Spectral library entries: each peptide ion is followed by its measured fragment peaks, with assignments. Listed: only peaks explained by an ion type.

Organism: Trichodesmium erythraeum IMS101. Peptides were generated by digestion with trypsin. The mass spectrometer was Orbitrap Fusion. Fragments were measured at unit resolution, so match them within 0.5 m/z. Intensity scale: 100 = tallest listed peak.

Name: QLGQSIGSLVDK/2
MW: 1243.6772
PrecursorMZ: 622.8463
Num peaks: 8
147.14 100 y(1)
262.12 59 y(2)
361.11 45 y(3)
410.11 32 b(4)-17 or y(8)^2
731.38 36 y(7)
818.48 69 y(8)
819.48 45 y(8) M+1
1003.44 49 y(10)
Confidence: firm, 99%

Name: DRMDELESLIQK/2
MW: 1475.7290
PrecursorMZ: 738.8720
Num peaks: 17
147.12 20 y(1)
257.09 28 y(2)-18
258.10 55 y(2)-17
275.13 23 y(2)
388.24 16 y(3)
518.10 18 b(4)
647.24 22 b(5)
760.36 33 b(6)
889.32 29 b(7)
958.33 39 b(8)-18
976.41 68 b(8)
977.40 26 b(8) M+1
1089.42 100 b(9)
1090.45 47 b(9) M+1
1202.54 52 b(10)
1203.51 30 b(10) M+1
1330.63 21 b(11)
Confidence: firm, 99%